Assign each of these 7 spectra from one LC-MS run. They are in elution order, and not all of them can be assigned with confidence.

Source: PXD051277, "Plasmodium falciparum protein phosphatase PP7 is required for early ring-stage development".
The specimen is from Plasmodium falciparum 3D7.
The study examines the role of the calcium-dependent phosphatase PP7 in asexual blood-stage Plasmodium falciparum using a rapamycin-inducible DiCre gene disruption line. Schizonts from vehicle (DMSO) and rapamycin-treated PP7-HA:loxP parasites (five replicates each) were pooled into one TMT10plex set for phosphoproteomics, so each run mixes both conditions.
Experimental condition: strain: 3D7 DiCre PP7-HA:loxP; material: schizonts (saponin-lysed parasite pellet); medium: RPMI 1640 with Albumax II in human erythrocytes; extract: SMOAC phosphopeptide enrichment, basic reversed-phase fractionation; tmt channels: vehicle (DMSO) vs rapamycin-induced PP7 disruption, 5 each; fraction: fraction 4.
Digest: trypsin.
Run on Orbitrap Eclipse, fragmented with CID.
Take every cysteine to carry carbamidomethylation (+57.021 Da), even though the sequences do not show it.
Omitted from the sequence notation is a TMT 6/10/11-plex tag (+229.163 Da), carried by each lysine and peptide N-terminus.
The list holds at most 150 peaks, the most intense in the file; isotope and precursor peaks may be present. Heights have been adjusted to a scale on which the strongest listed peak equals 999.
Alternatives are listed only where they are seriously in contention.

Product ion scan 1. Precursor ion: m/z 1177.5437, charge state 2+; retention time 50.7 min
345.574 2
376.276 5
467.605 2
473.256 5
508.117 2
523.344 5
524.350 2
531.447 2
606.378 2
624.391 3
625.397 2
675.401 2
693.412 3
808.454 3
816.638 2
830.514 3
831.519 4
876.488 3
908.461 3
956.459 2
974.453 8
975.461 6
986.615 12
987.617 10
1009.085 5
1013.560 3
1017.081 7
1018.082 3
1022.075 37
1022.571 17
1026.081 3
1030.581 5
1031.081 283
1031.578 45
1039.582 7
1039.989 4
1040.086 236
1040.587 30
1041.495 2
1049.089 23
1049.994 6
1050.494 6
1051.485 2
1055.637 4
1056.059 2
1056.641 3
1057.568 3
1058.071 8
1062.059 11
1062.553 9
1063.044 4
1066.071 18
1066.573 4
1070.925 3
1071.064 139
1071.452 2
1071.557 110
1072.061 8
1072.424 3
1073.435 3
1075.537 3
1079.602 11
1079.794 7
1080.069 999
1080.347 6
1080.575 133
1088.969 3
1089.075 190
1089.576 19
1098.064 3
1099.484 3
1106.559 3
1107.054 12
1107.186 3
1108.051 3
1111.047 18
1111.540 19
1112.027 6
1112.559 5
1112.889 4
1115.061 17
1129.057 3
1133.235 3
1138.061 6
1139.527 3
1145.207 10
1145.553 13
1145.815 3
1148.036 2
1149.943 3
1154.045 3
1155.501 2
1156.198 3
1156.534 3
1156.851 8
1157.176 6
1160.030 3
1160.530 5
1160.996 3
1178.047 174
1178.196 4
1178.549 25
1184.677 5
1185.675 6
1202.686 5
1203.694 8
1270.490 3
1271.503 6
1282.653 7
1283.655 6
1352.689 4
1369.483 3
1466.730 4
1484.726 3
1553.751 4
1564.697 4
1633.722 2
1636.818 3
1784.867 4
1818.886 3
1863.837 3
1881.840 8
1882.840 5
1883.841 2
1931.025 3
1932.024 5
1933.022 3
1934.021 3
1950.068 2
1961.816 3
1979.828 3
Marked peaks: 376.276 [y1], 473.256 [b2], 523.344 [y2], 524.350 [y2 iso1], 606.378 [y3-18], 624.391 [y3], 625.397 [y3 iso1], 693.412 [y4-98], 830.514 [b3], 974.453 [y6-98], 975.461 [y6-98 iso1], 986.615 [b4], 987.617 [b4 iso1], 1055.637 [b5-98], 1056.641 [b5-98 iso1], 1072.424 [y6], 1073.435 [y6 iso1], 1184.677 [b6-98], 1185.675 [b6-98 iso1], 1270.490 [y8-98], 1282.653 [b6], 1283.655 [b6 iso1], 1863.837 [y10-18], 1881.840 [y10], 1882.840 [y10 iso1], 1883.841 [y10 iso2], 1961.816 [b11-17]
Proposed peptide: NEKRS[+79.9663]ES[+79.9663]NS[+79.9663]TFK (confidence 0.20); alternatively NEKRS[+79.9663]ESNS[+79.9663]T[+79.9663]FK (confidence 0.15); alternatively NEKRS[+79.9663]ES[+79.9663]NST[+79.9663]FK (confidence 0.10); alternatively NEKRSES[+79.9663]NS[+79.9663]T[+79.9663]FK (confidence 0.10)
Measured neutral mass: 2353.073 Da

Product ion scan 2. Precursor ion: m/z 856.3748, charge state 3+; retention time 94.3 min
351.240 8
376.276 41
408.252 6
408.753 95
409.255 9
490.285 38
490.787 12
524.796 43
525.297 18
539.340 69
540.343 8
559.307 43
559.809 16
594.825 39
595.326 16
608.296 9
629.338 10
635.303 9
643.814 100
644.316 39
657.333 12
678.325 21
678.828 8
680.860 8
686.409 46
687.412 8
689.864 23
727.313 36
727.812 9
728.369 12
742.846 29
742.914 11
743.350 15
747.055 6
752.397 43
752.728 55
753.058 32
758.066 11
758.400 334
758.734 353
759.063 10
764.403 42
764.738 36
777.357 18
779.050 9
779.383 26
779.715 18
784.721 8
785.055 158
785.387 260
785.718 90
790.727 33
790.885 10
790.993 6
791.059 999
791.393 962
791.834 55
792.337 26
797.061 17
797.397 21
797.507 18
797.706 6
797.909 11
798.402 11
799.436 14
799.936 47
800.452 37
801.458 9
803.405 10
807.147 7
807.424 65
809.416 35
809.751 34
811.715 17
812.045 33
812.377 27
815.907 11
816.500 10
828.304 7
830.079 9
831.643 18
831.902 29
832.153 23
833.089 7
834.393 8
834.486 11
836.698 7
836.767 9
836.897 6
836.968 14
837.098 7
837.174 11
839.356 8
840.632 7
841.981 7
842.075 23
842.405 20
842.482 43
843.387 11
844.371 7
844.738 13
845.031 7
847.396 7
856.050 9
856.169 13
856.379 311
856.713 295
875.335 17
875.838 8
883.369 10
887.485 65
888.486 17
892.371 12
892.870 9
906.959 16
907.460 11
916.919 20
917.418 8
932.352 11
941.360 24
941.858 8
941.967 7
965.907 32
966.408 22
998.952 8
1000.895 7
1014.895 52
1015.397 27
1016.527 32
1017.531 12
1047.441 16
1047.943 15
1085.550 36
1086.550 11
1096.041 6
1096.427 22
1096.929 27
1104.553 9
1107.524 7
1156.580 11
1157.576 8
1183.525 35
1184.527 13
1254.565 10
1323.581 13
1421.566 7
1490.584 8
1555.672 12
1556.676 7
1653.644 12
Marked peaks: 351.240 [b2^2+], 376.276 [y1], 408.753 [b3^2+], 409.255 [b3^2+ iso1], 490.285 [b4^2+], 490.787 [b4^2+ iso1], 524.796 [b5-98^2+], 525.297 [b5-98^2+ iso1], 539.340 [y2], 540.343 [y2 iso1], 608.296 [b6-98^2+], 643.814 [b7-98^2+], 644.316 [b7-98^2+ iso1], 686.409 [y3], 687.412 [y3 iso1], 727.313 [b8-98^2+], 727.812 [b8-98^2+ iso1], 791.834 [b9-98^2+], 792.337 [b9-98^2+ iso1], 800.452 [y4], 801.458 [y4 iso1], 816.500 [b3], 856.379 [precursor^3+], 856.713 [precursor^3+ iso1], 875.335 [b10-18^2+], 875.838 [b10-18^2+ iso1], 887.485 [y5], 888.486 [y5 iso1], 892.371 [b11-98^2+], 892.870 [b11-98^2+ iso1], 932.352 [b11-18^2+], 941.360 [b11^2+], 941.858 [b11^2+ iso1], 965.907 [b12-98^2+], 966.408 [b12-98^2+ iso1], 1014.895 [b12^2+], 1015.397 [b12^2+ iso1], 1016.527 [y6], 1017.531 [y6 iso1], 1047.441 [b13-98^2+], 1047.943 [b13-98^2+ iso1], 1085.550 [y7-98], 1086.550 [y7-98 iso1], 1096.427 [b13^2+], 1096.929 [b13^2+ iso1], 1156.580 [y8-98], 1157.576 [y8-98 iso1], 1183.525 [y7], 1184.527 [y7 iso1], 1254.565 [y8], 1323.581 [y9-98], 1421.566 [y9], 1490.584 [y10-98], 1653.644 [y11-98]
Proposed peptide: NKDYS[+79.9663]S[+79.9663]AS[+79.9663]ESNFYK (confidence 0.99)
Precursor error: -0.5 ppm | Measured neutral mass: 2566.103 Da | Order taken from the database: N1-K2

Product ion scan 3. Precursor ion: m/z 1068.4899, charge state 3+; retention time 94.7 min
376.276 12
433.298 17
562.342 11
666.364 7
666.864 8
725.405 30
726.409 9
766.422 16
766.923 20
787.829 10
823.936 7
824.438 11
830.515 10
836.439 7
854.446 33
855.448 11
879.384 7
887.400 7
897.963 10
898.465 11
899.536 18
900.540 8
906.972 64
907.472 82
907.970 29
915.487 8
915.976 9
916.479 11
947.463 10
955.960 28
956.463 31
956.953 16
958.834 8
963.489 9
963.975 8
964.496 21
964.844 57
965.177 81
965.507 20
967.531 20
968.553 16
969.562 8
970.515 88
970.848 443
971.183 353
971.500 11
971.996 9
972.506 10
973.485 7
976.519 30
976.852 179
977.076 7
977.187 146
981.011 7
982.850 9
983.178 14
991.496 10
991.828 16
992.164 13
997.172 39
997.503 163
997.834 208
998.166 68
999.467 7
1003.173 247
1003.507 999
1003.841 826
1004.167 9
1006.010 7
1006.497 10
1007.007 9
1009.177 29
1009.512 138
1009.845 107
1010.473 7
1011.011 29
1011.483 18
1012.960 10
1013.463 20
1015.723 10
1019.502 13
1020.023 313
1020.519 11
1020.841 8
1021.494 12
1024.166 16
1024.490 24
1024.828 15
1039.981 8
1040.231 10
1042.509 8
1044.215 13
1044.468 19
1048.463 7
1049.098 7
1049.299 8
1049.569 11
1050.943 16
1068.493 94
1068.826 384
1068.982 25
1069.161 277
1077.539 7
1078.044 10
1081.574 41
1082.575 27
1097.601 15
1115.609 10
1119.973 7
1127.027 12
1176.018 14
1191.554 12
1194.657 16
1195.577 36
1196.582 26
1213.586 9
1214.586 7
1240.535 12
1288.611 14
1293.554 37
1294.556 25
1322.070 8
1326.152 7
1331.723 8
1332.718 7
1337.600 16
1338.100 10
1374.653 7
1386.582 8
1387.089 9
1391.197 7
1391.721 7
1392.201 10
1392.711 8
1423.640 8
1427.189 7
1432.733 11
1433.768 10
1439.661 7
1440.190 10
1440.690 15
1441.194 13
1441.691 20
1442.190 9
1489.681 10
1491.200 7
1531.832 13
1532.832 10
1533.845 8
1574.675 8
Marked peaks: 376.276 [y1], 433.298 [y2], 562.342 [y3], 666.364 [y9^2+], 666.864 [y9^2+ iso1], 725.405 [y4], 726.409 [y4 iso1], 766.422 [y11^2+], 766.923 [y11^2+ iso1], 787.829 [b9-98^2+], 823.936 [y12^2+], 824.438 [y12^2+ iso1], 830.515 [b3], 836.439 [y5-18], 854.446 [y5], 855.448 [y5 iso1], 899.536 [b4-98], 900.540 [b4-98 iso1], 906.972 [y14-98^2+], 907.472 [y14-98^2+ iso1], 907.970 [y14-98^2+ iso2], 955.960 [y14^2+], 956.463 [y14^2+ iso1], 967.531 [y6], 971.500 [y15-98^2+], 971.996 [y15-98^2+ iso1], 972.506 [y15-98^2+ iso2], 1011.483 [y15-18^2+], 1012.960 [b13-98^2+], 1013.463 [b13-98^2+ iso1], 1068.493 [precursor^3+], 1081.574 [y7], 1082.575 [y7 iso1], 1194.657 [y8], 1195.577 [b6-98], 1196.582 [b6-98 iso1], 1293.554 [b6], 1294.556 [b6 iso1], 1331.723 [y9], 1332.718 [y9 iso1], 1531.832 [y11], 1532.832 [y11 iso1], 1533.845 [y11 iso2]
Proposed peptide: EKNS[+79.9663]S[+79.9663]EPS[+79.9663]DVTHINIEYEGK (confidence 0.95)
Precursor error: -0.1 ppm | Measured neutral mass: 3202.448 Da | Order taken from the database: E1-N3, S4-E6, P7-S8, V10-T11

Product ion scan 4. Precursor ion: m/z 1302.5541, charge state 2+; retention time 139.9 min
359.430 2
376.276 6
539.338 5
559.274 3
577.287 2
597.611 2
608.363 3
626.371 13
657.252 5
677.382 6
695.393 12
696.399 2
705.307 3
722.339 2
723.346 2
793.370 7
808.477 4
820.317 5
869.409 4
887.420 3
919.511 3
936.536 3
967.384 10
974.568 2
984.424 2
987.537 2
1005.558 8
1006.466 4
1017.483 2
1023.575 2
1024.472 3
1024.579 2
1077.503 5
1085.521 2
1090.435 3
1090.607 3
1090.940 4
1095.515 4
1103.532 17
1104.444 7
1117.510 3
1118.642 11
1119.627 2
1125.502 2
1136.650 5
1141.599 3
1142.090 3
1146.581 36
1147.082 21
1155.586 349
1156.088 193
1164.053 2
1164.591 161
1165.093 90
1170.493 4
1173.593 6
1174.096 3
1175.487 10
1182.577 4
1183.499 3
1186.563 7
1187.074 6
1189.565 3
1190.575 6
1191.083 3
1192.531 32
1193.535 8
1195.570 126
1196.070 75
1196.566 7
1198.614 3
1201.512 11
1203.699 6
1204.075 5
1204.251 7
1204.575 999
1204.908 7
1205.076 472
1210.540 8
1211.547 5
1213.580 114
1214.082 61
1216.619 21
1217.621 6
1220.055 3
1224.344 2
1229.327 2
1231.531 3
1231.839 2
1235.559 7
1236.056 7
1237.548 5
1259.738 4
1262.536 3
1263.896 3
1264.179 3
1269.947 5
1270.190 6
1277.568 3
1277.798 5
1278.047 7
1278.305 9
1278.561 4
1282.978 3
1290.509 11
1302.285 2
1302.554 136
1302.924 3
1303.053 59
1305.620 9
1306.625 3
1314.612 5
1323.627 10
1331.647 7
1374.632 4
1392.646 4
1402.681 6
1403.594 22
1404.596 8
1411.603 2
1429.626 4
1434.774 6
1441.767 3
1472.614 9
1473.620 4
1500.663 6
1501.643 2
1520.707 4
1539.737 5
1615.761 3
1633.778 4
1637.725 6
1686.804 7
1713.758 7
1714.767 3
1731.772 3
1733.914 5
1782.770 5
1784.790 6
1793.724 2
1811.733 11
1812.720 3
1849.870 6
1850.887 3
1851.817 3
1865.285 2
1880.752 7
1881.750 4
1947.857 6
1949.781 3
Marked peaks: 376.276 [y1], 539.338 [y2], 559.274 [b3-98], 608.363 [y3-18], 626.371 [y3], 657.252 [b3], 695.393 [y4-98], 696.399 [y4-98 iso1], 722.339 [b4-98], 723.346 [b4-98 iso1], 793.370 [y4], 808.477 [y5-98], 820.317 [b4], 869.409 [b5-98], 936.536 [y6-98], 967.384 [b5], 1006.466 [b6-98], 1017.483 [y6-17], 1077.503 [b7-98], 1103.532 [y7-98], 1104.444 [b6], 1175.487 [b7], 1183.499 [y7-18], 1192.531 [b8-98], 1193.535 [b8-98 iso1], 1201.512 [y7], 1216.619 [y8-98], 1217.621 [y8-98 iso1], 1290.509 [b8], 1302.554 [precursor^2+], 1303.053 [precursor^2+ iso1], 1305.620 [b9-98], 1306.625 [b9-98 iso1], 1331.647 [y9-98], 1402.681 [y10-98], 1403.594 [b9], 1404.596 [b9 iso1], 1411.603 [y9-18], 1429.626 [y9], 1472.614 [b10-98], 1473.620 [b10-98 iso1], 1500.663 [y10], 1539.737 [y11-98], 1637.725 [y11], 1686.804 [y12-98], 1713.758 [b12-98], 1714.767 [b12-98 iso1], 1784.790 [y12], 1793.724 [b12-18], 1811.733 [b12], 1849.870 [y13-98], 1850.887 [y13-98 iso1], 1880.752 [b13-98], 1881.750 [b13-98 iso1], 1947.857 [y13]
Proposed peptide: S[+79.9663]MEYFHADIS[+79.9663]QIS[+79.9663]SYK (confidence 0.75)
Measured neutral mass: 2603.094 Da

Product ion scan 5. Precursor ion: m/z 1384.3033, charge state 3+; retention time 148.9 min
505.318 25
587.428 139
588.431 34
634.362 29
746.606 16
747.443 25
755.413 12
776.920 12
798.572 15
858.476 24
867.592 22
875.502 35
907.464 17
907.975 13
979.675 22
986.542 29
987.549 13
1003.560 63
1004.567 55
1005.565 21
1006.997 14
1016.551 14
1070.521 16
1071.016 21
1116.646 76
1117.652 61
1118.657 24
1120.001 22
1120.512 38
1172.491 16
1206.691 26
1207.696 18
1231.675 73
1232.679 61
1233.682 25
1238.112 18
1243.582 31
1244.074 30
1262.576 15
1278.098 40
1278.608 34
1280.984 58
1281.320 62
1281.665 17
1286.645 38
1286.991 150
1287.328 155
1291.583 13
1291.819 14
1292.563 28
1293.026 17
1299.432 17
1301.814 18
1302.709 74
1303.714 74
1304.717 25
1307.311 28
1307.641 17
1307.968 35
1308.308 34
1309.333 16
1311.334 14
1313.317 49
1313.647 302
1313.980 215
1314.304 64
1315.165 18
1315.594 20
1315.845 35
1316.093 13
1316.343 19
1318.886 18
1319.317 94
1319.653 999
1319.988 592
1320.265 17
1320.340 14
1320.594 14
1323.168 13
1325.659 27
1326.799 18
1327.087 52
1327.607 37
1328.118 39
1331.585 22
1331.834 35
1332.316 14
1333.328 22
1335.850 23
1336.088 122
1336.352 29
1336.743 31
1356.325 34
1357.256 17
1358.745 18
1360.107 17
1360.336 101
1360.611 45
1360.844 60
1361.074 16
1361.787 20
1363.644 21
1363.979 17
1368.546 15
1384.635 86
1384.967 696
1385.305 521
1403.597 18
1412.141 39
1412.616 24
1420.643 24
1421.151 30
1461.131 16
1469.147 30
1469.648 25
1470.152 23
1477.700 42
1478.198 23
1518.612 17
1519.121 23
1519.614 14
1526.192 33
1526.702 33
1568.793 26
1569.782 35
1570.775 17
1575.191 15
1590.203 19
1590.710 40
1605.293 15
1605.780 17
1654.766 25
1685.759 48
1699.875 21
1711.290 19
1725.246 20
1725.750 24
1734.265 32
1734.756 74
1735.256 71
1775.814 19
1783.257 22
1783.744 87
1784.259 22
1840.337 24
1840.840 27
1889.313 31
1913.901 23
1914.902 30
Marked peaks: 505.318 [y2], 587.428 [b1], 588.431 [b1 iso1], 634.362 [y3], 747.443 [y4], 858.476 [y5-17], 875.502 [y5], 979.675 [b5-98], 986.542 [y6-17], 987.549 [y6-17 iso1], 1003.560 [y6], 1004.567 [y6 iso1], 1005.565 [y6 iso2], 1070.521 [b14-98^2+], 1071.016 [b14-98^2+ iso1], 1116.646 [y7], 1117.652 [y7 iso1], 1118.657 [y7 iso2], 1206.691 [b6], 1207.696 [b6 iso1], 1231.675 [y8], 1232.679 [y8 iso1], 1233.682 [y8 iso2], 1302.709 [y9], 1303.714 [y9 iso1], 1304.717 [y9 iso2], 1469.147 [b21-98^2+], 1469.648 [b21-98^2+ iso1], 1470.152 [b21-98^2+ iso2], 1913.901 [y14], 1914.902 [y14 iso1]
Proposed peptide: KPLS[+79.9663]IEES[+79.9663]FENSEESEES[+79.9663]VADIQQLEEK (confidence 0.30); alternatively KPLS[+79.9663]IEESFENS[+79.9663]EESEES[+79.9663]VADIQQLEEK (confidence 0.30); alternatively KPLS[+79.9663]IEES[+79.9663]FENSEES[+79.9663]EESVADIQQLEEK (confidence 0.10); alternatively KPLS[+79.9663]IEESFENS[+79.9663]EES[+79.9663]EESVADIQQLEEK (confidence 0.05)
Measured neutral mass: 4149.888 Da

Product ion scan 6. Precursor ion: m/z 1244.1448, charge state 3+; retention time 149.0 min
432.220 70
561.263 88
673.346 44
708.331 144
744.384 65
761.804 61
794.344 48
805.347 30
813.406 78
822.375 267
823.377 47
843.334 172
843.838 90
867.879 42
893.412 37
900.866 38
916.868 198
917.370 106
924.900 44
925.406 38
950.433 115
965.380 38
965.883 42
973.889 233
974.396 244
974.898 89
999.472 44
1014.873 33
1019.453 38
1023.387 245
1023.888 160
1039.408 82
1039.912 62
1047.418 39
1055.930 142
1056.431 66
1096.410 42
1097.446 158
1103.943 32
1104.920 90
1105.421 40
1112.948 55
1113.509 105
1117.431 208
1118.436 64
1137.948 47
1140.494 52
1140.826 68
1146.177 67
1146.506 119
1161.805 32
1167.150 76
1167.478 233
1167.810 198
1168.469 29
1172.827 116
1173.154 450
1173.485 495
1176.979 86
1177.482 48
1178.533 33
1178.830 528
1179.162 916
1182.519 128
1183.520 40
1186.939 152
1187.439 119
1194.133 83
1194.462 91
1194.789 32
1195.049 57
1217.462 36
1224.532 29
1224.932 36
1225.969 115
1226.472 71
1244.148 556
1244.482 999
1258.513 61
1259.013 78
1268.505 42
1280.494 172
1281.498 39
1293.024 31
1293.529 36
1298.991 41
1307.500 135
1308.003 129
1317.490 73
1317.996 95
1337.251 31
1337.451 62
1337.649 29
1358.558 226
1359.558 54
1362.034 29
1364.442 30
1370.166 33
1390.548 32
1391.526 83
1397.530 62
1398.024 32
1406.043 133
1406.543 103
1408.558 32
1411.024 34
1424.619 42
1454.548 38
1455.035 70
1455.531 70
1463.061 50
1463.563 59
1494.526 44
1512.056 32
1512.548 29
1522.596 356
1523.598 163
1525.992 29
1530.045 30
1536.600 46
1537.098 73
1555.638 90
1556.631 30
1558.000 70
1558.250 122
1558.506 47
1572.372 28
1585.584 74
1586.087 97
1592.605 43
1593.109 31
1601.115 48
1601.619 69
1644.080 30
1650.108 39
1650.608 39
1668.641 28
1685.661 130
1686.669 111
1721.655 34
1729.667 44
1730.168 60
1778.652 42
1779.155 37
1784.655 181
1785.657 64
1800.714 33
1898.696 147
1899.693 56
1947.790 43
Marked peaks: 432.220 [y3], 561.263 [y4], 673.346 [b4], 708.331 [y5], 744.384 [b5], 761.804 [y12^2+], 794.344 [y13-98^2+], 805.347 [y6-17], 813.406 [b6-98], 822.375 [y6], 823.377 [y6 iso1], 843.334 [y13^2+], 843.838 [y13^2+ iso1], 867.879 [y14-98^2+], 893.412 [y7], 916.868 [y14^2+], 917.370 [y14^2+ iso1], 924.900 [y15-98^2+], 925.406 [y15-98^2+ iso1], 950.433 [y8], 965.380 [y15-17^2+], 965.883 [y15-17^2+ iso1], 973.889 [y15^2+], 974.396 [y15^2+ iso1], 974.898 [y15^2+ iso2], 999.472 [b8-98], 1019.453 [y9-98], 1039.408 [y16^2+], 1039.912 [y16^2+ iso1], 1097.446 [b8], 1113.509 [b9-98], 1117.431 [y9], 1118.436 [y9 iso1], 1137.948 [y18-98^2+], 1182.519 [y10-98], 1183.520 [y10-98 iso1], 1186.939 [y18^2+], 1187.439 [y18^2+ iso1], 1244.148 [precursor^3+], 1244.482 [precursor^3+ iso1], 1268.505 [y20-98^2+], 1280.494 [y10], 1281.498 [y10 iso1], 1317.490 [y20^2+], 1317.996 [y20^2+ iso1], 1358.558 [b10], 1359.558 [b10 iso1], 1390.548 [y11-18], 1391.526 [y11-17], 1408.558 [y11], 1424.619 [y12-98], 1522.596 [y12], 1523.598 [y12 iso1], 1555.638 [b12-98], 1556.631 [b12-98 iso1], 1668.641 [y13-17], 1685.661 [y13], 1686.669 [y13 iso1], 1784.655 [b13], 1785.657 [b13 iso1], 1800.714 [b14-98], 1898.696 [b14], 1899.693 [b14 iso1], 1947.790 [b15-98]
Proposed peptide: SQNNAS[+79.9663]GENFS[+79.9663]QMNFYNQYS[+79.9663]GANFEQER (confidence 0.98)
Precursor error: +0.4 ppm | Measured neutral mass: 3729.413 Da | Order taken from the database: S1-N4, S6-E8, N9-F10, S11-Q12, Q26-R28

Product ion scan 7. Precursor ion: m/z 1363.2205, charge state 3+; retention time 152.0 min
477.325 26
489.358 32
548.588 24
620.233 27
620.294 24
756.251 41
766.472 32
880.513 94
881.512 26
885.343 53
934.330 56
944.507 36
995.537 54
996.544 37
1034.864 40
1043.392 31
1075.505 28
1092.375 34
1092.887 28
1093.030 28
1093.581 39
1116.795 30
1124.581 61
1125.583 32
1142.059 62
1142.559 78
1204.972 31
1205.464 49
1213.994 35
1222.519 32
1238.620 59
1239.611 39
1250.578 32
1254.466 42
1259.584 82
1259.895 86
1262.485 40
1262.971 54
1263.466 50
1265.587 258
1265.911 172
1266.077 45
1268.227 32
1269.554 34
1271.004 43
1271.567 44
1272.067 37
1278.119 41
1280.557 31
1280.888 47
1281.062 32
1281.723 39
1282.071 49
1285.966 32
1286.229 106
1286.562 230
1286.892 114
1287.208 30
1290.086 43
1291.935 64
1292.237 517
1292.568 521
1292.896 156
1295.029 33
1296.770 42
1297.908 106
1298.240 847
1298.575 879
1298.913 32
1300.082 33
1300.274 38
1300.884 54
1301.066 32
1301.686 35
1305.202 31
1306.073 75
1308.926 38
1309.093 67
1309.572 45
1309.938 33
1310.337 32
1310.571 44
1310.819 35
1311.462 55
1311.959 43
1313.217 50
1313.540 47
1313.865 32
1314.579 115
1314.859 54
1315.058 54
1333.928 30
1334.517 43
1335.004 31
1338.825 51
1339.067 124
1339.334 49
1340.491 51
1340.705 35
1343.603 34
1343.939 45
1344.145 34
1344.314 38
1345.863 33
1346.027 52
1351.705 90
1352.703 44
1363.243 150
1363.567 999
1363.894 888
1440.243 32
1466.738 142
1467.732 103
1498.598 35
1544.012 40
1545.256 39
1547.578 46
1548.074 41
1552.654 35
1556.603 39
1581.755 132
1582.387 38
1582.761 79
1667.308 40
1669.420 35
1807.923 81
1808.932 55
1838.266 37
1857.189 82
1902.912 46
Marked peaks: 489.358 [y2], 766.472 [y4], 880.513 [y5], 881.512 [y5 iso1], 885.343 [b13-98^2+], 934.330 [b13^2+], 995.537 [y6], 996.544 [y6 iso1], 1124.581 [y7], 1125.583 [y7 iso1], 1204.972 [b18-98^2+], 1205.464 [b18-98^2+ iso1], 1238.620 [y8], 1262.485 [b9-98], 1311.462 [b19^2+], 1311.959 [b19^2+ iso1], 1351.705 [y9], 1352.703 [y9 iso1], 1466.738 [y10], 1467.732 [y10 iso1], 1581.755 [y11], 1582.761 [y11 iso1], 1807.923 [y13], 1808.932 [y13 iso1]
Proposed peptide: S[+79.9663]PSSNCS[+79.9663]HNSQEYS[+79.9663]MDLIDDLNEDNYNLK (confidence 0.30); alternatively S[+79.9663]PS[+79.9663]SNCSHNSQEYS[+79.9663]MDLIDDLNEDNYNLK (confidence 0.15); alternatively S[+79.9663]PSS[+79.9663]NCSHNSQEYS[+79.9663]MDLIDDLNEDNYNLK (confidence 0.15)
Measured neutral mass: 4086.640 Da